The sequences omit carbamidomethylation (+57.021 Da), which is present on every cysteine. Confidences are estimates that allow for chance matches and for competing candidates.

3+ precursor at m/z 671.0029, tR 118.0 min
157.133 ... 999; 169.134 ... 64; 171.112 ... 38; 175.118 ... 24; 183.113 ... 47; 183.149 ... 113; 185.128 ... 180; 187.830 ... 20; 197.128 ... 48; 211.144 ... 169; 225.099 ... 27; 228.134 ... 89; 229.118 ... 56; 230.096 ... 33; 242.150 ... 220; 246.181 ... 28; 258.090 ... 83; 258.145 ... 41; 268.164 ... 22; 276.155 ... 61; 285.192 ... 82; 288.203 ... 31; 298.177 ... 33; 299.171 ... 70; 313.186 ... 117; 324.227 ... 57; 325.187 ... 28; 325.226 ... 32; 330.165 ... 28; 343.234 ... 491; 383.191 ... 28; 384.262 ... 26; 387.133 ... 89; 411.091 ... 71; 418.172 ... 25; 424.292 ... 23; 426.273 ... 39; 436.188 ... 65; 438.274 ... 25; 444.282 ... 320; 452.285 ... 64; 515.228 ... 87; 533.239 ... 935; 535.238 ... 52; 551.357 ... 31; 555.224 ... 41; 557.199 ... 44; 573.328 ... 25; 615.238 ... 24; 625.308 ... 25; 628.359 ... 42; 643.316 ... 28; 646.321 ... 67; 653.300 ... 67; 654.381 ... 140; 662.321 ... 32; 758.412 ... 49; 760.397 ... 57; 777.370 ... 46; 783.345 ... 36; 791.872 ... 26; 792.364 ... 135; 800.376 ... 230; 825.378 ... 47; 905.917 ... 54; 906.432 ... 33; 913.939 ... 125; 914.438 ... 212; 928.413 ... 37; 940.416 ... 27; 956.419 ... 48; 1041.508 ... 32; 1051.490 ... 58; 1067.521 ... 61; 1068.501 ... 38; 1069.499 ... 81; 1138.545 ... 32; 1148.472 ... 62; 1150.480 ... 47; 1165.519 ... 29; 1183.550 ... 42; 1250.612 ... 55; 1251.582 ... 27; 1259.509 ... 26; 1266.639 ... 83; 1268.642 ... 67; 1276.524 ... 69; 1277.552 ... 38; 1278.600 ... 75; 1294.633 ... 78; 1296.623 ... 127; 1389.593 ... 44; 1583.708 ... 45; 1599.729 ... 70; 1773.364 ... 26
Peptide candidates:
1. AIGAVPLIQGEYMIPCEK, carrying a sodium ion in place of a proton (+21.982 Da) at an undetermined site (confidence 90%)
Source protein: Cathepsin D (CTSD, P07339)
Organism: Homo sapiens
Peaks accounted for: 157.13 (a2) | 533.24 (y4) | 800.38 (y13++) | 242.15 (b3) | 914.44 (y16++ isotope) | 185.13 (b2) | 211.14 (PL internal) | 913.94 (y16++) | 313.19 (b4) | 183.15 (PL-CO internal) | 228.13 (GAV internal) | 387.13 (PCE internal) | 515.23 (y4-H2O) | 258.09 (PC internal) | 285.19 (a4) | 299.17 (IQG internal) | 1599.73 (y13) | 1276.52 (y10) | 646.32 (y5) | 436.19 (y3) | 169.13 (VP-CO internal) | 452.29 (PLIQ internal) | 1148.47 (y9) | 276.16 (y2) | 324.23 (PLI internal) | 197.13 (VP internal) | 777.37 (y6) | 258.15 (y2-H2O) | 171.11 (IG internal) | 230.10 (PC-CO internal) | 325.19 (GAVP internal) | 940.42 (y7) | 1259.51 (y10-NH3) | 791.87 (y13-NH3++) | 418.17 (y3-H2O) | 268.16 (AVP internal)

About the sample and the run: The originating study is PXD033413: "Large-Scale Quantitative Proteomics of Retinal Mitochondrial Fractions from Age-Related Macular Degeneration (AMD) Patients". The biological material was derived from Homo sapiens. RPE pellets freeze/thawed, differential centrifugation to organelle-enriched fraction; surfactant cocktail extraction, precipitation, on-pellet tryptic digestion; nano-LC (65 cm C18, 180 min) Orbitrap Fusion Lumos DDA, HCD, 240k MS1 (IonStar label-free). Sample details: material: retinal pigment epithelium, organelle-enriched fraction; clinical group: early AMD (Minnesota Grading System stage 2). Protein digestion was performed with trypsin. The experiment used Orbitrap Fusion Lumos as its mass spectrometer.